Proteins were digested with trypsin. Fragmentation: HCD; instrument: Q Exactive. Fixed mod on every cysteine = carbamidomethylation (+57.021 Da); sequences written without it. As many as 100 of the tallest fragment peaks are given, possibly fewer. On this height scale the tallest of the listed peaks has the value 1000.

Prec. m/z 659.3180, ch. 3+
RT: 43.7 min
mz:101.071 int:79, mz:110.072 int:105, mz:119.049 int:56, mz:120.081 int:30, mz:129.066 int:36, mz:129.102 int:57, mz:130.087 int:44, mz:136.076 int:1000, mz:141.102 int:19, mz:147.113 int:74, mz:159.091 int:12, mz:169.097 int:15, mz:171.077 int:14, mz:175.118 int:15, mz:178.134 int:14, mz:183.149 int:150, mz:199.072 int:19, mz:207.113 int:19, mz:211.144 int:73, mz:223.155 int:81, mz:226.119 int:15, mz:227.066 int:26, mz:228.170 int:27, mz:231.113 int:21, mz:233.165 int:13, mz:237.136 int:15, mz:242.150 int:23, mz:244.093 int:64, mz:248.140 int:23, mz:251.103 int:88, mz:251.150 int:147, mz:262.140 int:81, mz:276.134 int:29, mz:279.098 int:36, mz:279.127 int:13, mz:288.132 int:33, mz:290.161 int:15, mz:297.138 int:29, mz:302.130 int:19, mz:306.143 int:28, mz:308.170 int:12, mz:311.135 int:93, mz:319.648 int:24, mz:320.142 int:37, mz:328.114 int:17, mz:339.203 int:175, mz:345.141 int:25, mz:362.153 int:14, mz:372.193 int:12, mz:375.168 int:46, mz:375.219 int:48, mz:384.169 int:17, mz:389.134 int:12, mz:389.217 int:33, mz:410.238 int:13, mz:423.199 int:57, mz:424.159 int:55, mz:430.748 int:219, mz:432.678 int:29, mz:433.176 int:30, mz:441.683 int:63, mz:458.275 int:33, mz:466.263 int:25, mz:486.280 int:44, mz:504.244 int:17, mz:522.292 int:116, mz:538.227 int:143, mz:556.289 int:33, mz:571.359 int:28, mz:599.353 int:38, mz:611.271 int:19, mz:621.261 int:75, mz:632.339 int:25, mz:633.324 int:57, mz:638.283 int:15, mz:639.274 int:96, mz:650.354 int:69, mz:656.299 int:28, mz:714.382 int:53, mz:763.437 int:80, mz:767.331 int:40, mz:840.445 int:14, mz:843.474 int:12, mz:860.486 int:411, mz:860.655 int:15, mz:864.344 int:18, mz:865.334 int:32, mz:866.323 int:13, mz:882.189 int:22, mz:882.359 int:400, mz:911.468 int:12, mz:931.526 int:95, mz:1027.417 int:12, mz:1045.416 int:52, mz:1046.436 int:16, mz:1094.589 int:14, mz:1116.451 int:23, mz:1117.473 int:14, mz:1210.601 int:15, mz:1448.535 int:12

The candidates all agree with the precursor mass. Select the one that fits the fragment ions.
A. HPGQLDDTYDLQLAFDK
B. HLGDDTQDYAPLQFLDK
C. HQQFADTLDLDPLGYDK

Answer: B

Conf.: very high, 99%
Marked peaks: [(136.076, "immonium Y"), (860.486, "y7"), (882.359, "b8"), (430.748, "y7(2+)"), (339.203, "internal-PLQ"), (183.149, "internal-PL-28"), (251.150, "b2"), (538.227, "b5"), (522.292, "y4"), (110.072, "immonium H"), (639.274, "b6"), (931.526, "y8"), (311.135, "b6-18(2+)"), (251.103, "internal-DY-28"), (262.140, "y2"), (223.155, "a2"), (763.437, "y6"), (101.071, "immonium Q"), (621.261, "b6-18"), (147.113, "y1"), (211.144, "internal-PL"), (650.354, "y5"), (244.093, "internal-QD"), (441.683, "b8(2+)"), (423.199, "b4"), (633.324, "y5-17"), (129.102, "y1-18"), (714.382, "internal-PLQFLD"), (1045.416, "b9"), (375.219, "y3"), (375.168, "b7-18(2+)"), (130.087, "y1-17"), (767.331, "b7"), (599.353, "internal-PLQFL"), (320.142, "b6(2+)"), (279.098, "internal-DY"), (389.217, "internal-LQF"), (865.334, "b8-17"), (433.176, "b8-18(2+)+i"), (120.081, "immonium F"), (276.134, "internal-QF"), (432.678, "b8-18(2+)"), (632.339, "y5-18"), (345.141, "internal-DTQ"), (466.263, "y8(2+)"), (1116.451, "b10"), (248.140, "internal-QF-28"), (242.150, "internal-LQ"), (141.102, "internal-AP-28"), (864.344, "b8-18"), (504.244, "internal-QFLD"), (384.169, "b7(2+)"), (290.161, "b3-18"), (169.097, "internal-AP"), (1094.589, "y9"), (410.238, "internal-APLQ"), (1027.417, "b9-18"), (308.170, "b3")]